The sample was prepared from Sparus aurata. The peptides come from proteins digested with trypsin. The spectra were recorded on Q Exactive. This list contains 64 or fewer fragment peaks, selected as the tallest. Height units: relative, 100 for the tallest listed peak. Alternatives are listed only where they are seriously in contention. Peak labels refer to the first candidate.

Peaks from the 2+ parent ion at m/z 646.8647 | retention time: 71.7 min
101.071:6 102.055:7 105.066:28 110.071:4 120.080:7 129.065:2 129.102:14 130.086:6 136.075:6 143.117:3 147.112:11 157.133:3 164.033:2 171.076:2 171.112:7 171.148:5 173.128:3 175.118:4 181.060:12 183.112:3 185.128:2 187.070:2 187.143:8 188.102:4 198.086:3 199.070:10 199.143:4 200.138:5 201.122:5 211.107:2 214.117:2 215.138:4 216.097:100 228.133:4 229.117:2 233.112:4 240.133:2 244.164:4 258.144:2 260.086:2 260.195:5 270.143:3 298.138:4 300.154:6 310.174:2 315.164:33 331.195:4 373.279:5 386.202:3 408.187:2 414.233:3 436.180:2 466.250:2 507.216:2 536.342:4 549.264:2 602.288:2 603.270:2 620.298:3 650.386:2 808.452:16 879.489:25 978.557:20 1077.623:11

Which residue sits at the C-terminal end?
Lysine (K)

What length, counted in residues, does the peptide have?
12 residues in total.

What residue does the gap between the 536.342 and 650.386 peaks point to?
They sit 114.044 apart, and that matches asparagine (N) (residue mass 114.043).

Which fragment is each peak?
* 101.071 = immonium Q
* 129.065 = AG internal
* 129.102 = y1-H2O
* 130.086 = y1-NH3
* 136.075 = immonium Y
* 143.117 = VA-CO internal
* 147.112 = y1
* 171.112 = VA internal
* 171.148 = VV-CO internal
* 188.102 = a2
* 198.086 = b2-H2O
* 199.070 = b2-NH3
* 199.143 = VV internal
* 200.138 = QV-CO internal
* 216.097 = b2
* 228.133 = QV internal
* 260.195 = y2
* 298.138 = b3-NH3
* 315.164 = b3
* 373.279 = y3
* 414.233 = b4
* 436.180 = GTNY internal
* 536.342 = y4
* 650.386 = y5
* 808.452 = y7
* 879.489 = y8
* 978.557 = y9
* 1077.623 = y10

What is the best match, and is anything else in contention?
- SQVVAGTNYLLK - almost certain

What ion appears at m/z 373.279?
m/z 373.279 is y3: the last 3 residues (LLK), charge 1+.

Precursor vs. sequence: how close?
Calculated m/z 646.8641 implies an error of +1.0 ppm.